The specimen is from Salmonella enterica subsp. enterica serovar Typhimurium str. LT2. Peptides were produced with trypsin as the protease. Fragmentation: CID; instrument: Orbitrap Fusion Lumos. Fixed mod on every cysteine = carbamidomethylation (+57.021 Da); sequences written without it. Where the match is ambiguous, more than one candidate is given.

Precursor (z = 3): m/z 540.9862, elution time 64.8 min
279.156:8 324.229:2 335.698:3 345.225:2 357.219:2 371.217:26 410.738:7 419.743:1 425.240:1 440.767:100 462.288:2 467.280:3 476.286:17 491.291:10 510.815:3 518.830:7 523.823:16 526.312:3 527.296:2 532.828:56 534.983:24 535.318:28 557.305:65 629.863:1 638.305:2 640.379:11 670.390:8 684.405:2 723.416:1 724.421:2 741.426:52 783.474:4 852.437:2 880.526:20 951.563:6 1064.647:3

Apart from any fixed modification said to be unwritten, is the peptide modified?
The answer is no.

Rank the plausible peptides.
RAIDALTPLLPDGIR
Confidence in the match: 0.99
Lower-ranked matches: nothing close

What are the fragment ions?
345.23 (y(3)) | 557.31 (y(5)) | 279.16 (y(5)++) | 670.39 (y(6)) | 335.70 (y(6)++) | 783.47 (y(7)) | 880.53 (y(8)) | 440.77 (y(8)++) | 491.29 (y(9)++) | 527.30 (b(5)) | 640.38 (b(6)) | 741.43 (b(7)) | 371.22 (b(7)++) | 419.74 (b(8)++) | 951.56 (b(9)) | 476.29 (b(9)++) | 1064.65 (b(10)) | 532.83 (b(10)++) | 723.42 (b(7)-H2O) | 410.74 (b(8)-H2O++) | 467.28 (b(9)-H2O++) | 523.82 (b(10)-H2O++) | 629.86 (b(12)-H2O++) | 534.98 (p-H2O+++) | 324.23 (internal PLL) | 535.32 (p-H2O+++ 13C)

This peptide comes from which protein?
Cobalamin reductase PduS (pduS, Q9XDM9, Salmonella typhimurium), residues 98 to 112; it is shared, with other genes numbering 6.